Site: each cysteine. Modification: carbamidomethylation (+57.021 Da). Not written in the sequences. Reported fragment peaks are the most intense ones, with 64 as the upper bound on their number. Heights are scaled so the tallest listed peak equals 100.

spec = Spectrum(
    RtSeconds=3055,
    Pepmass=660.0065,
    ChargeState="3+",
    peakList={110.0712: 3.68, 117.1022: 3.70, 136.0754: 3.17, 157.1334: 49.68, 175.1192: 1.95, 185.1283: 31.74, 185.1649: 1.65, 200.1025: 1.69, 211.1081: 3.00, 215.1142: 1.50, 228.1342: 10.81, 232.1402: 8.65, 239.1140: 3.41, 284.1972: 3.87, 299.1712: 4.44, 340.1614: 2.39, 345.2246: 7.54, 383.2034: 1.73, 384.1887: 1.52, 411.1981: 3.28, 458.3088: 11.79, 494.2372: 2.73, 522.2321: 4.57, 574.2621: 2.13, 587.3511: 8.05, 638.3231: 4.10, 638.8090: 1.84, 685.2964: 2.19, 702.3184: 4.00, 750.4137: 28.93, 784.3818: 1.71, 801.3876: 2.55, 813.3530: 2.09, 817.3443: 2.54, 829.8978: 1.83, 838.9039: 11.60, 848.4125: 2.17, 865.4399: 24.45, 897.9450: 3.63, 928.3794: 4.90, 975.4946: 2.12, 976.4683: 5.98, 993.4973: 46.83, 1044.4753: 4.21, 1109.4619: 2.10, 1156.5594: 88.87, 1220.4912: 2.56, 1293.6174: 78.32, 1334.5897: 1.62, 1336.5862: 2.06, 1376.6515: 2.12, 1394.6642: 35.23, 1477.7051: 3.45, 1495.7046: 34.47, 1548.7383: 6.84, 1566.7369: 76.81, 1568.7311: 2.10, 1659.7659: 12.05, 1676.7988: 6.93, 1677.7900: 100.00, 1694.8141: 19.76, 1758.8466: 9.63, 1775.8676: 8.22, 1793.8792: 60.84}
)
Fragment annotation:
* 175.1192 = y1 +R
* 232.1402 = y2 +G
* 345.2246 = y3 +I
* 458.3088 = y4 +L
* 587.3511 = y5 +E
* 750.4137 = y6 +Y
* 865.4399 = y7 +D
* 993.4973 = y8 +Q
* 1156.5594 = y9 +Y
* 1293.6174 = y10 +H
* 1394.6642 = y11 +T
* 1495.7046 = y12 +T
* 1566.7369 = y13 +A
* 1694.8141 = y14 +Q
* 1793.8792 = y15 +V
* 185.1283 = b2 +AI
* 284.1972 = b3 +V
* 215.1142 = y2-NH3
* 848.4125 = y7-NH3
* 975.4946 = y8-H2O
* 976.4683 = y8-NH3
* 1376.6515 = y11-H2O
* 1477.7051 = y12-H2O
* 1548.7383 = y13-H2O
* 1676.7988 = y14-H2O
* 1677.7900 = y14-NH3
* 838.9039 = y14-H2O 2+
* 1775.8676 = y15-H2O
* 157.1334 = a2
* 200.1025 = int(QA)
* 228.1342 = int(VQ)
* 239.1140 = int(TH)
* 299.1712 = int(VQA)
* 340.1614 = int(TTH)
* 411.1981 = int(ATTH)
* 110.0712 = Imm-H
* 136.0754 = Imm-Y
Hits:
1. AIVQATTHYQDYELIGR, 0.99
Mods: none | Elemental formula: C88H136N24O28 | Calculated monoisotopic mass: 1976.9956 Da | Matched intensity: 90% | Cleavages seen: 15 of 16 | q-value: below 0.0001 | Protein match: Pyridoxal 5'-phosphate synthase subunit PdxS (pdxS, P60797) | Residues: 251-267 | Protein's organism: Staphylococcus aureus | Observed mass: 1976.998 Da | Residues whose order the peaks leave open: A1-I2

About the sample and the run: Sample origin: Staphylococcus aureus. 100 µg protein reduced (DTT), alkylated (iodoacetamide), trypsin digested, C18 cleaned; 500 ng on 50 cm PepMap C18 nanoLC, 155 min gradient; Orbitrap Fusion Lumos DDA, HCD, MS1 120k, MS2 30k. Proteins were cut into peptides with trypsin. Analysis was carried out on Orbitrap Fusion Lumos.